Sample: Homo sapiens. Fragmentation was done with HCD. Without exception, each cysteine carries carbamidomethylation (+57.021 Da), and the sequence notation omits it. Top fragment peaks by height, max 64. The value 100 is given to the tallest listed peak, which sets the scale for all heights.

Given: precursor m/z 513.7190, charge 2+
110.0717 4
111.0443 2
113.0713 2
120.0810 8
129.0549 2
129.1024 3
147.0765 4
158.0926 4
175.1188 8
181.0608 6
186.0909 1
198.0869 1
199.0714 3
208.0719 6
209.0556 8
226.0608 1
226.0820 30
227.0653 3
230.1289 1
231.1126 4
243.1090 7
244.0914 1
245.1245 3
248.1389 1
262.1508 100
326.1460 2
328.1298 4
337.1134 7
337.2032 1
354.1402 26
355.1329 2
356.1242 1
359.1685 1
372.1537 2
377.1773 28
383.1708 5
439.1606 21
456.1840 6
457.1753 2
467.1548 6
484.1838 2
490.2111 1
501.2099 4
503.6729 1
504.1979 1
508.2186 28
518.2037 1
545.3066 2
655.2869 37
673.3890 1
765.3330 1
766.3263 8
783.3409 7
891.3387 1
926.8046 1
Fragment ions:
- Imm-F, 120.0810
- y(1)-NH3, 158.0926
- y(1), 175.1188
- b(2)-H2O, 226.0820
- b(2)-NH3, 227.0653
- internal NQ, 243.1090
- b(2), 244.0914
- y(2)-NH3, 245.1245
- y(2), 262.1508
- b(3)-H2O, 354.1402
- y(3)-H2O, 359.1685
- b(3), 372.1537
- y(3), 377.1773
- y(6)-H2O++, 383.1708
- y(4)-H2O, 490.2111
- b(4)-H2O, 501.2099
- y(4), 508.2186
- y(5), 655.2869
- y(6)-H2O, 765.3330
- y(6), 783.3409
Sequence: ENQFMDSR
Assignment confidence: very strong
PTMs: none
Theoretical neutral mass: 1025.4236 Da
Precursor mass error: -0.2 ppm
Share of listed intensity explained: 72%
Source protein: Glutathione S-transferase Mu 2 (GSTM2, P28161)
Position in protein: 101-108
Observed mass: 1025.423 Da